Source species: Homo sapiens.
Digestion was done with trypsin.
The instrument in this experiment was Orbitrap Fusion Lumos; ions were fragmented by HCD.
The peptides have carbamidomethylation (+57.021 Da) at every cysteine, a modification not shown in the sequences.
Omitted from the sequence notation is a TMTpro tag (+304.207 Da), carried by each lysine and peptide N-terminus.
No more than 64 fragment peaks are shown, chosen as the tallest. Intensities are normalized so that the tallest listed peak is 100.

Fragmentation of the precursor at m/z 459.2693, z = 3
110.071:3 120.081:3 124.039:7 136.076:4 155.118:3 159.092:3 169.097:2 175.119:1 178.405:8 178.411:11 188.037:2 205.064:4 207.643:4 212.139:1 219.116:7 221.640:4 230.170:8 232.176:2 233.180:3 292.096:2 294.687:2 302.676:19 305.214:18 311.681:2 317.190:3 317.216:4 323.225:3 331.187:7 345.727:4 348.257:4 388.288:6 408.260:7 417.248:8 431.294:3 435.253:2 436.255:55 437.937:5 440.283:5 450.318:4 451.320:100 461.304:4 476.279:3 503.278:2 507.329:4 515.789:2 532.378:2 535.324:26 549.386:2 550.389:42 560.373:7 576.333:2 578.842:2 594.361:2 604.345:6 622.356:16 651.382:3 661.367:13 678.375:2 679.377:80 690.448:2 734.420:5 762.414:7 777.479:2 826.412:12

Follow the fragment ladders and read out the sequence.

Precursor m/z 459.2693 at 3+ works out to 1374.786 Da neutral mass.

b series, read from the N-terminus, beginning at a proton (1.007):
b1 436.255: +435.248 = M with the terminal +304.21
b2 535.324: +99.069 = V
b3 622.356: +87.032 = S
b4 679.377: +57.021 = G
b5 826.412: +147.035 = M(+15.99)
Interval from the last b ion to the full peptide (MH+ less H2O): 531.37 = a gap (could be K(+304.21) + V, in either order)

These singly charged ions give only part of the sequence: MVSGM(ox)[531.37].

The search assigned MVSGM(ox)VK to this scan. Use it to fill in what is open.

531.37 Da is VK(tmtpro), whose residues add up to 531.371.
Total: 1374.786 Da calculated, 1374.786 Da from the precursor.

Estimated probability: 0.99
Marked peaks: 451.320 y1; 679.377 b4; 436.255 b1; 550.389 y2; 535.324 b2; 305.214 tag ion; 622.356 b3; 661.367 b4-18; 826.412 b5; 762.414 b5-64; 408.260 a1; 604.345 b3-18; 437.937 parent-64(3+); 507.329 a2; 205.064 int(GM(ox)); 651.382 a4; 292.096 int(SGM(ox)); 777.479 y5-64; 594.361 a3; 690.448 y4-64; 532.378 y2-18